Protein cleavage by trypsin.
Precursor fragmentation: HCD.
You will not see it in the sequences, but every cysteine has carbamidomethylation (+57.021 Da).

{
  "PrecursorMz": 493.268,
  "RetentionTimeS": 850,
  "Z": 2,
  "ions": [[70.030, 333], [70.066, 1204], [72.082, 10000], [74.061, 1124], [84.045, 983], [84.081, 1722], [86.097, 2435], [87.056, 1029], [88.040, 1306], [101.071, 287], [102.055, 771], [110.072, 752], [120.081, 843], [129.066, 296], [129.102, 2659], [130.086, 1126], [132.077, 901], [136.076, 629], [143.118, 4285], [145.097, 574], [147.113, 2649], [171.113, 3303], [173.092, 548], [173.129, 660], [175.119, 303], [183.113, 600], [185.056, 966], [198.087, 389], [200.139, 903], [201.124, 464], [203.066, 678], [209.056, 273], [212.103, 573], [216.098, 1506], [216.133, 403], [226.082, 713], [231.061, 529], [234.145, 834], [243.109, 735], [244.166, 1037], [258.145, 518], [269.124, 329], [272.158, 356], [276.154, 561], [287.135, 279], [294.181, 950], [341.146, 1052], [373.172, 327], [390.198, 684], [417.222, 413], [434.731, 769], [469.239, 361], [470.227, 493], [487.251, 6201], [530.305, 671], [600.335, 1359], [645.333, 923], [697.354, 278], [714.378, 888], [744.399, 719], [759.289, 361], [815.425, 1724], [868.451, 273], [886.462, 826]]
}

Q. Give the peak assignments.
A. 147.11 -> y1 +K; 276.15 -> y2 +E; 390.20 -> y3 +N; 487.25 -> y4 +P; 600.34 -> y5 +L; 714.38 -> y6 +N; 815.43 -> y7 +T; 886.46 -> y8 +A; 171.11 -> b2 +VA; 272.16 -> b3 +T; 129.10 -> y1-H2O; 130.09 -> y1-NH3; 258.15 -> y2-H2O; 373.17 -> y3-NH3; 469.24 -> y4-H2O; 470.23 -> y4-NH3; 697.35 -> y6-NH3; 868.45 -> y8-H2O; 434.73 -> y8-H2O²⁺; 143.12 -> a2; 244.17 -> a3; 145.10 -> int(AT-CO); 173.09 -> int(AT); 198.09 -> int(TN-H2O); 212.10 -> int(PN); 216.10 -> int(TN); 269.12 -> int(ATN-H2O); 287.14 -> int(ATN); 341.15 -> int(PNE); 70.07 -> imm(P); 72.08 -> imm(V); 74.06 -> imm(T); 84.05 -> imm(E-H2O); 84.08 -> imm(K-NH3); 86.10 -> imm(L/I); 87.06 -> imm(N); 102.06 -> imm(E)

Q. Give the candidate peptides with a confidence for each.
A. VATNLPNEK, 0.99

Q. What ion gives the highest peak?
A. m/z 72.082 is imm(V): the immonium ion of valine.